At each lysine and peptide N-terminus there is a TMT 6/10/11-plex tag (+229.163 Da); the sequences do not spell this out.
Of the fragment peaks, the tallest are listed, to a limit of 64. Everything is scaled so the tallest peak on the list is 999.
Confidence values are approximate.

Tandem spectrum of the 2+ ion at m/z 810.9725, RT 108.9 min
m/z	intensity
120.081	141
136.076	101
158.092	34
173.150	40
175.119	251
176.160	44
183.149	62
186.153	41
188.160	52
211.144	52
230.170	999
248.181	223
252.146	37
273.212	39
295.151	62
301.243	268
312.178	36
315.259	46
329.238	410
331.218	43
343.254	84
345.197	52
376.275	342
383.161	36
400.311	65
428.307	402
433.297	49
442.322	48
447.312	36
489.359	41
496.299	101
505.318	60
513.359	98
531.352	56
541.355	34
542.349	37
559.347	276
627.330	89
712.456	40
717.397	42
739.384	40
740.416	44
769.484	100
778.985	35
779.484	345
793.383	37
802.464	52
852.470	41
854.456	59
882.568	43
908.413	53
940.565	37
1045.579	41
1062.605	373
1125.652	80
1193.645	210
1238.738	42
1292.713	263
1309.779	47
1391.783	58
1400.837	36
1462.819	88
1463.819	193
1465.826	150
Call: VVMPILNELAHR - 0.90
Precursor error: -4.9 ppm
Cleavages seen: 9 of 11
Taxon: Drosophila melanogaster
Neutral mass: 1619.930 Da
Assigned peaks: 158.092 -> y1-17; 175.119 -> y1; 183.149 -> int(PI-28); 211.144 -> int(PI); 230.170 -> cleaved tag; 295.151 -> y2-17; 301.243 -> a1; 312.178 -> y2; 329.238 -> b1; 400.311 -> a2; 428.307 -> b2; 496.299 -> y4; 531.352 -> a3; 559.347 -> b3; 739.384 -> y6; 769.484 -> b5; 802.464 -> precursor-17^2+; 852.470 -> y7; 882.568 -> b6; 1045.579 -> y9-17; 1062.605 -> y9; 1125.652 -> b8; 1193.645 -> y10; 1238.738 -> b9; 1292.713 -> y11; 1309.779 -> b10

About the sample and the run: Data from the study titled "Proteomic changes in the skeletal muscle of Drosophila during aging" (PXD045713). organism=Drosophila melanogaster. The sample: run type: fraction series; strain: w1118; material: thorax (skeletal muscle), male; mixed conditions: age 1 week and 8 weeks; fraction: 13. Digest: trypsin. Setup: Orbitrap Fusion, HCD.